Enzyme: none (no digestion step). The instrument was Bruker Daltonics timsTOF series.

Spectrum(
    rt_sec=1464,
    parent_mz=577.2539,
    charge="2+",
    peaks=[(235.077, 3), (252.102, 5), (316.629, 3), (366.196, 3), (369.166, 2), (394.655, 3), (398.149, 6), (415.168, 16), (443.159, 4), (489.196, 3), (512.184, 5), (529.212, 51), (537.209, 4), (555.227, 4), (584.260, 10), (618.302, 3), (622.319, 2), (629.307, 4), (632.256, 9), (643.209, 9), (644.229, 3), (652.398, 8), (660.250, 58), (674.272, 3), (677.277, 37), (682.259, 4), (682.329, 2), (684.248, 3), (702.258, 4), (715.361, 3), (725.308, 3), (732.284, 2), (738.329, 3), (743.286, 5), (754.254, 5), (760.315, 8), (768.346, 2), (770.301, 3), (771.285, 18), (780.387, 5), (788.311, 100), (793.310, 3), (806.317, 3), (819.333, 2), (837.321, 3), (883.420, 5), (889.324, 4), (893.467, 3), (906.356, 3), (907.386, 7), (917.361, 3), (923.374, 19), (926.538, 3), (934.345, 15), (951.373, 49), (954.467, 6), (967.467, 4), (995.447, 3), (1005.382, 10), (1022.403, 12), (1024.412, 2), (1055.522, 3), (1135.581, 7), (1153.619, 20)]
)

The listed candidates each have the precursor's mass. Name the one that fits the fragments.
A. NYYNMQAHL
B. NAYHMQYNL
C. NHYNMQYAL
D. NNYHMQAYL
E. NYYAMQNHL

Result: C, NHYNMQYAL. Matching b and y ions: 2 for A, 1 for B, 9 for C, 6 for D and 2 for E.

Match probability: 99%
Interpreted peaks: 235.077 = b2-NH3, 252.102 = b2, 366.196 = y3, 394.655 = b6++, 398.149 = b3-NH3, 415.168 = b3, 512.184 = b4-NH3, 529.212 = b4, 537.209 = int. YNMQ, 632.256 = a5, 643.209 = b5-NH3, 660.250 = b5, 760.315 = a6, 770.301 = b6-H2O, 771.285 = b6-NH3, 788.311 = b6, 923.374 = a7, 934.345 = b7-NH3, 951.373 = b7, 1005.382 = b8-NH3, 1022.403 = b8